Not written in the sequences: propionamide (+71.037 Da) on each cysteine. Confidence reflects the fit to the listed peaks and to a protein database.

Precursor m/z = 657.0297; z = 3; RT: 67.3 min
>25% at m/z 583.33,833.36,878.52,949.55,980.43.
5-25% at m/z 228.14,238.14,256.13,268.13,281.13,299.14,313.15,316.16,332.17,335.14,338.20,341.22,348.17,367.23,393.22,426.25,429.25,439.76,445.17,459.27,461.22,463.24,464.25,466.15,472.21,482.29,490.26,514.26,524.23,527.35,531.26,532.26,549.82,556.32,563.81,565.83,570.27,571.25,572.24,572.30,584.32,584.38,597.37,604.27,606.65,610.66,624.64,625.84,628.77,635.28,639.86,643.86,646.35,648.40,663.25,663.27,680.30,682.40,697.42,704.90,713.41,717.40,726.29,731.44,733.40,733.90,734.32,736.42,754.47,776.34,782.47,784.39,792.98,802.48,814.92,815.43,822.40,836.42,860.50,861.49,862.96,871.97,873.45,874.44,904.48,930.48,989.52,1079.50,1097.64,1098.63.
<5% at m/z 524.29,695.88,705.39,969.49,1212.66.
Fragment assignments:
y4	482.29
y5	583.33
y6	682.40
y8	878.52
y8²⁺	439.76
y9	949.55
y13²⁺	704.90
y14²⁺	733.40
y15²⁺	814.92
b2	228.14
b3	341.22
b8	873.45
y8-H2O	860.50
y8-NH3	861.49
y13-H2O²⁺	695.88
y16-NH3²⁺	862.96
int. PTN	313.15
int. FAP	316.16
y14²⁺ iso1	733.90
y15²⁺ iso1	815.43
Putative peptide: VQLYGPTNFAPVVTHVAR
Certainty: 99%
Not ruled out: -
Calculated monoisotopic mass: 1968.0581 Da
Source protein: Copine-5 (CPNE5, Q9HCH3)
Protein positions: 426-443
Species: Homo sapiens
Observed mass: 1968.067 Da
Specificity: one end was not made by the enzyme
Order not fixed by the main ion series: V1-Q2, P6-N8, P11-V12, H15-R18

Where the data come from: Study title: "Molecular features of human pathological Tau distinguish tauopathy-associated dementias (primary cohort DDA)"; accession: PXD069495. Sample origin: Homo sapiens. Sample details: material: cerebral cortex; clinical group: chronic traumatic encephalopathy; extract: sarkosyl-insoluble fraction. Cleavage enzyme: trypsin. The mass spectrometer used for acquisition was timsTOF Pro.